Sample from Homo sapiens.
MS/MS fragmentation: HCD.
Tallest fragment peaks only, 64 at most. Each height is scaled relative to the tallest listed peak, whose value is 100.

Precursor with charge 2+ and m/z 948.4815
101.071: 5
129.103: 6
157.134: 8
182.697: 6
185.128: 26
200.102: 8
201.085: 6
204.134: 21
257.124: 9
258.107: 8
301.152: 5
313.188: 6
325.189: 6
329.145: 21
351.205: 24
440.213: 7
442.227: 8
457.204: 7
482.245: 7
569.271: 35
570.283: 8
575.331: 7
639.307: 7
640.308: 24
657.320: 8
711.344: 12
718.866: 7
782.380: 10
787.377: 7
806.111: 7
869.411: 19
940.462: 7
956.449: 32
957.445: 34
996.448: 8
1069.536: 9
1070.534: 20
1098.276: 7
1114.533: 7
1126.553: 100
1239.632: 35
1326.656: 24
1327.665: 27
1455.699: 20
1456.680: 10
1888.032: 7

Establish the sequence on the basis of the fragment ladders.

The precursor ion at m/z 948.4815 carries charge 2+, so its neutral mass is 1894.948 Da.

y ladder, read from the C-terminal end, beginning with water plus a proton (19.018):
y2 204.134: +185.116 = tentatively G + K, order unknown
y3 351.205: +147.071 = F
y4 482.245: +131.040 = M
y5 569.271: +87.026 = S
y6 640.308: +71.037 = A
y7 711.344: +71.036 = A
y8 782.380: +71.036 = A
y9 869.411: +87.031 = S
y10 956.449: +87.038 = S
y11 1069.536: +113.087 = L/I
y12 1126.553: +57.017 = G
y13 1239.632: +113.079 = L/I
y14 1326.656: +87.024 = S
Taking the last y ion from MH+ leaves 569.30 = a gap of unknown composition

We read the b series from the N-terminus, starting from a proton (1.007):
b2 185.128: +184.121 = tentatively A + L/I, order unknown
b? 442.227: +257.099 = tentatively A + W, or C(+57.02) + P, or E + Q, order unknown
b? 570.283: +128.056 = Q
b? 657.320: +87.037 = S
b? 1327.665: +670.345 = a gap of unknown composition

From these steps alone: <184.121><257.099>QSLGLSSAAASMF<185.116>. L stands for leucine or isoleucine, which have the same mass.

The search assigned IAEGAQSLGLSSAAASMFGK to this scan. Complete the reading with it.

184.121 Da is IA, whose residues add up to 184.121.
257.099 Da is EGA, whose residues add up to 257.101.
185.116 Da is GK, whose residues add up to 185.116.
The peptide's calculated mass is 1894.946 Da.

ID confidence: 99%
Interpreted peaks: 101.071: immonium Q | 129.103: y1-H2O | 157.134: a2 | 185.128: b2 | 200.102: int. AQ | 201.085: int. AE | 204.134: y2 | 257.124: int. GAQ | 258.107: int. AEG | 329.145: int. AEGA | 351.205: y3 | 442.227: b5 | 482.245: y4 | 569.271: y5 | 570.283: b6 | 639.307: b7-H2O | 640.308: y6 | 657.320: b7 | 711.344: y7 | 718.866: y15-H2O^2 | 782.380: y8 | 869.411: y9 | 956.449: y10 | 957.445: y10 isotope | 1069.536: y11 | 1126.553: y12 | 1239.632: y13 | 1326.656: y14 | 1327.665: b15